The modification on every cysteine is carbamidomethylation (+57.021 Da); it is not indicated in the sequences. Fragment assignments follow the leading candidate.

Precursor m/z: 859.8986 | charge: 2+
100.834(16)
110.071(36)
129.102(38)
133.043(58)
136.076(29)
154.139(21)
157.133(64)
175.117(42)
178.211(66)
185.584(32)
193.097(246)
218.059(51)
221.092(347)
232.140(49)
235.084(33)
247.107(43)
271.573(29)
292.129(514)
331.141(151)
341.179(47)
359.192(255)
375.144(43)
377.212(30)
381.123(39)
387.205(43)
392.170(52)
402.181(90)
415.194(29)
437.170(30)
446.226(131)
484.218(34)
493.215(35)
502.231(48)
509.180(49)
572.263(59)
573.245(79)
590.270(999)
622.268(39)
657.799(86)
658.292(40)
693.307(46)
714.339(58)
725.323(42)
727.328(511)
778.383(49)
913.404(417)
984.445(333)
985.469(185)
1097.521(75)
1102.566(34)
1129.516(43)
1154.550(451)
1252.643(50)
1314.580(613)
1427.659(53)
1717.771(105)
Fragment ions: {"175.12": "y1", "232.14": "y2", "392.17": "y3", "493.22": "y4", "590.27": "y5", "727.33": "y6", "913.40": "y7", "984.45": "y8", "1097.52": "y9", "1154.55": "y10", "1314.58": "y11", "657.80": "y11++", "1427.66": "y12", "714.34": "y12++", "221.09": "b2", "292.13": "b3", "622.27": "b6", "1129.52": "b10", "375.14": "y3-NH3", "572.26": "y5-H2O", "573.25": "y5-NH3", "484.22": "y8-NH3++", "387.21": "b4-H2O", "193.10": "a2", "218.06": "internal-CG", "331.14": "internal-ICG", "402.18": "internal-AICG", "110.07": "Imm-H", "133.04": "Imm-C(cam)", "136.08": "Imm-Y"}
Call: GYAICGLAWHPTCGR
Chance of being right: 99%
Other candidates: nothing close
Mods: only the fixed ones; Chemical formula: C75H111N23O20S2; Calculated mass: 1717.7817 Da; Error: +0.5 ppm; Share of listed intensity explained: 78%; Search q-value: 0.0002; Measured neutral mass: 1717.783 Da

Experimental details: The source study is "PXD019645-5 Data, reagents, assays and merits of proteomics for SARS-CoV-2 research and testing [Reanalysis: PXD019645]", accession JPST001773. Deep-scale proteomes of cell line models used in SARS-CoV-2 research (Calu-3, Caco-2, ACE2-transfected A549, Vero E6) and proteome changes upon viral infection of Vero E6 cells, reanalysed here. Proteins were cut into peptides with trypsin. The spectra were recorded on Orbitrap Fusion Lumos.